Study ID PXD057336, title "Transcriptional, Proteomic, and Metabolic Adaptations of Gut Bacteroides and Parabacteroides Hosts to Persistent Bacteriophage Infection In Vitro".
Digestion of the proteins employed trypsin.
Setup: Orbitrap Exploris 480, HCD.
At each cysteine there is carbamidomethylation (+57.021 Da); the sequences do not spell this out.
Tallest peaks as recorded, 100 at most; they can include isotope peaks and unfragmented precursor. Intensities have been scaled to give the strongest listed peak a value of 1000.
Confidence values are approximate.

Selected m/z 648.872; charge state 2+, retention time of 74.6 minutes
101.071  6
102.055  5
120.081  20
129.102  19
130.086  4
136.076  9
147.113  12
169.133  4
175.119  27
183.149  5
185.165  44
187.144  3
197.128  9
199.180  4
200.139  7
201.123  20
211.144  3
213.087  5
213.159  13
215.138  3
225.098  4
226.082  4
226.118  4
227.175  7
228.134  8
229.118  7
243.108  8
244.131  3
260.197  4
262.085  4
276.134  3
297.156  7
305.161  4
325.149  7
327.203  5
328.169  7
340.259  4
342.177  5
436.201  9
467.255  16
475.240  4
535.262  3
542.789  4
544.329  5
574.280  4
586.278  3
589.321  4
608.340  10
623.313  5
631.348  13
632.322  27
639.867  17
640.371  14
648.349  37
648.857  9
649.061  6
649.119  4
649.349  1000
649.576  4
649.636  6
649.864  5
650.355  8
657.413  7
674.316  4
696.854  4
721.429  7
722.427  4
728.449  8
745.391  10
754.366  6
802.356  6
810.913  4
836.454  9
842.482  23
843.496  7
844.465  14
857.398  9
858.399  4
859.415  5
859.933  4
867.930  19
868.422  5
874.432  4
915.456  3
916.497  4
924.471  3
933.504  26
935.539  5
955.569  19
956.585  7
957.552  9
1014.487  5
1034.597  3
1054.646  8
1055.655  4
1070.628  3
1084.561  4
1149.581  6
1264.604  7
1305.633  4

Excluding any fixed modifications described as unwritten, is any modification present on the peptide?
None to report.

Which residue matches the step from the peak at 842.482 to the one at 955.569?
Taking the difference yields 113.087, in agreement with leucine or isoleucine (L/I), residue mass 113.084.

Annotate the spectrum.
- 175.119: y1 +R
- 544.329: y4 +QQI
- 657.413: y5 +L
- 728.449: y6 +A
- 842.482: y7 +N
- 955.569: y8 +L
- 1054.646: y9 +V
- 243.108: b2 +QN
- 342.177: b3 +V
- 225.098: b2-H2O
- 226.082: b2-NH3
- 325.149: b3-NH3
- 623.313: b6-NH3
- 101.071: a1
- 639.867: parent-H2O++
- 640.371: parent-H2O++ M+1
- 1055.655: y9 M+1

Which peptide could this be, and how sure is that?
QNVLNALQQIR [near certain]
Probable second peptide in the scan: VINLDKDSEPDIYNAIK, charge 3, m/z 649.67; its peaks: y1 147.113, b2 213.159, y2 260.197, b3 327.203, y5 608.340, y6 721.429, y7 836.454, y8 933.504, y10 1149.581, y11 1264.604